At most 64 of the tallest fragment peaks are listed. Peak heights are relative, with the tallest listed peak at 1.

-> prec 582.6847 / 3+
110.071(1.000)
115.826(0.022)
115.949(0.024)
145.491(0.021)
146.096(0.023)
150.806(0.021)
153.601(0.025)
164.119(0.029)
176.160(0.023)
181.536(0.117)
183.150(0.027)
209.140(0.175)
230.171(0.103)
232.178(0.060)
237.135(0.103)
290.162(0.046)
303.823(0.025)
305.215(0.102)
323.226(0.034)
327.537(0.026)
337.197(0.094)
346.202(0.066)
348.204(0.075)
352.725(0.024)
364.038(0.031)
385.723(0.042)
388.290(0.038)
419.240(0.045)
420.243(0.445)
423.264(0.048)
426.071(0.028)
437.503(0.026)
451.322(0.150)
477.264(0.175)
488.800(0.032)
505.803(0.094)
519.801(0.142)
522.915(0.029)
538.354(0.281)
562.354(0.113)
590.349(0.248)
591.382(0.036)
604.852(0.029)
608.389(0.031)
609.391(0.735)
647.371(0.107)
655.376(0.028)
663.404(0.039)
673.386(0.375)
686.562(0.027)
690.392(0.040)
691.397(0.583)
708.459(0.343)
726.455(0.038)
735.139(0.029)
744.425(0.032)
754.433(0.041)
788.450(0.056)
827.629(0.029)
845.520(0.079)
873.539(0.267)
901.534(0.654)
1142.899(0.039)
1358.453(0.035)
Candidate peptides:
#1 [TMTpro]-N[Deamidated]GITPLHVASK[TMTpro] | 99%
Theoretical neutral mass: 1745.0333 Da | Precursor mass error: -0.6 ppm | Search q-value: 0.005 | Source protein: Ankyrin-2 (Ank2, Q8C8R3) | Protein positions: 265-275 | Measured neutral mass: 1745.032 Da
Fragment matches: 110.071 immonium H | 209.140 internal-HV-CO | 237.135 internal-HV | 305.215 cleaved tag | 348.204 internal-PLH | 420.243 b1 | 423.264 y5++ | 451.322 y1 | 477.264 b2 | 519.801 b7++ | 538.354 y2 | 562.354 a3 | 590.349 b3 | 591.382 y3-H2O | 604.852 b9++ | 609.391 y3 | 663.404 a4 | 673.386 b4-H2O | 691.397 b4 | 708.459 y4 | 788.450 b5 | 845.520 y5 | 873.539 a6 | 901.534 b6

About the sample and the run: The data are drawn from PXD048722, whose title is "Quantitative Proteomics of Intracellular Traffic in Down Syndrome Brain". The sample originates from Mus musculus. Recorded for this sample: strain: Ts65Dn x B6C3F1 offspring; material: cerebral cortex synaptic fraction; extract: Triton-insoluble synaptic fraction. Protein digestion was performed with trypsin. What were the spectra measured on? Orbitrap Fusion.